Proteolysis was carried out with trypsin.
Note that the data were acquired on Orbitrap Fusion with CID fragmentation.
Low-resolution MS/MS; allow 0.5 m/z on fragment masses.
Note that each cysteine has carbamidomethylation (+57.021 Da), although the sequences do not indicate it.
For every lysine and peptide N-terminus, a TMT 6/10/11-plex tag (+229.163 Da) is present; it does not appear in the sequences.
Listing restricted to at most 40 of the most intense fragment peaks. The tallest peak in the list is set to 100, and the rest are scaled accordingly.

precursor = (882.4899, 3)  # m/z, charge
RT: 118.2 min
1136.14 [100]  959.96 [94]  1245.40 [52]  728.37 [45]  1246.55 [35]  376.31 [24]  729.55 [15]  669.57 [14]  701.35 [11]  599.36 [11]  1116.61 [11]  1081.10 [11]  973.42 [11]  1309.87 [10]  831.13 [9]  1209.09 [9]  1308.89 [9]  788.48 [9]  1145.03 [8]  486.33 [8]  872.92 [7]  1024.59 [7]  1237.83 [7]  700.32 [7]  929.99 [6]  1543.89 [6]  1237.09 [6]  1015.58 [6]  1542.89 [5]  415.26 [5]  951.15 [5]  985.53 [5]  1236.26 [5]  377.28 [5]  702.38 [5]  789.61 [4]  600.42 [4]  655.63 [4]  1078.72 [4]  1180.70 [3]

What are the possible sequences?
GQALEPCPVRPFYISPLDK
Estimated confidence: very strong, 99%
Other candidates: none found

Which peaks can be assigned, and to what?
y14++: 959.96
b5: 728.37
y1: 376.31
b5 M+1: 729.55
b10++: 669.57
y4: 701.35
b4: 599.36
b15++: 973.42
y12++: 831.13
y9: 1308.89
y5: 788.48
b3: 486.33
b13++: 872.92
b14++: 929.99
b2: 415.26
b7: 985.53
y1 M+1: 377.28
y4 M+1: 702.38
y5 M+1: 789.61
b4 M+1: 600.42